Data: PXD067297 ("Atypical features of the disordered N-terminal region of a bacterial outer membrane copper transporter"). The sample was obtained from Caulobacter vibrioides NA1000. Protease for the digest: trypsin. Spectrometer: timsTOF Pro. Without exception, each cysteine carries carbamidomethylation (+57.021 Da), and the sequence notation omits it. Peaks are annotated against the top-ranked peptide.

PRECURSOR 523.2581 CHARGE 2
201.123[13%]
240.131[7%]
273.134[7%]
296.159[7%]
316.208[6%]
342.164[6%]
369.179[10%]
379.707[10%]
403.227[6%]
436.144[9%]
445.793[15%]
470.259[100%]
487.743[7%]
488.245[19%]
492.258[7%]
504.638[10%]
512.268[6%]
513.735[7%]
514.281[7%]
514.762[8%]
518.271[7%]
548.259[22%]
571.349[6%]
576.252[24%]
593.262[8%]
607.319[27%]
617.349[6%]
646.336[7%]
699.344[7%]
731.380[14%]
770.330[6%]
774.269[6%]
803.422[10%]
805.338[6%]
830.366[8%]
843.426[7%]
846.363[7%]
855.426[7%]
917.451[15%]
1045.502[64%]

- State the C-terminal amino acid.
  K (lysine).

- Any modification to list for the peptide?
  Modifications to report: none.

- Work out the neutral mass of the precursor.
  1044.502 Da = 2 × (m/z − 1.00728).

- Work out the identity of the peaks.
  m/z 470.259: y4
m/z 607.319: y5 +H
m/z 917.451: y7 +FY
m/z 487.743: y8^2+ +G
m/z 576.252: b5
m/z 548.259: a5
m/z 1045.502: prec

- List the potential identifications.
  AGFYHPPEK
ID confidence: 0.99